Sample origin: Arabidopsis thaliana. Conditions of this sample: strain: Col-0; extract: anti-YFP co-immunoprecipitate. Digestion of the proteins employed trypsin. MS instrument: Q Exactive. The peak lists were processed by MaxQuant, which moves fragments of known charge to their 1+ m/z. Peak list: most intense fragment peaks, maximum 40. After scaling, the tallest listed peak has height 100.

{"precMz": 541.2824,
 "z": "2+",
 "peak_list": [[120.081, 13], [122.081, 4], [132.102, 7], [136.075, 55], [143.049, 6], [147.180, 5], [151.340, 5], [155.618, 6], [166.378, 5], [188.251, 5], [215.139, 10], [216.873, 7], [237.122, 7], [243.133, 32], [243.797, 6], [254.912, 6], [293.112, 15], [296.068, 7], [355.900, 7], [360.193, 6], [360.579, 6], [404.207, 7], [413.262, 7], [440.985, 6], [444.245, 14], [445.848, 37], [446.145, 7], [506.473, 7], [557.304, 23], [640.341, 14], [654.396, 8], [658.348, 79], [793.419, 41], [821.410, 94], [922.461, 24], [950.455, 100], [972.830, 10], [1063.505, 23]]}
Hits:
1. RAISETYEI: good, 90%
Chemical formula: C47H76N12O17 | Monoisotopic mass: 1080.5451 Da | Matched intensity: 67% | Bond coverage: 4 of 8 | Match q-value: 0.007 | Protein: Small ribosomal subunit protein uS3m (RPS3, Q95749) | Protein's organism: Arabidopsis thaliana | Observed mass: 1080.550 Da | Order not fixed by the main ion series: R1-E5
Annotated peaks: {"950.455": "b8+", "821.410": "b7+", "658.348": "b6+", "136.075": "Imm-Y", "793.419": "a7+", "243.133": "y2-H2O+", "922.461": "a8+", "557.304": "b5+", "293.112": "int YE", "640.341": "b6-H2O+", "132.102": "y1+"}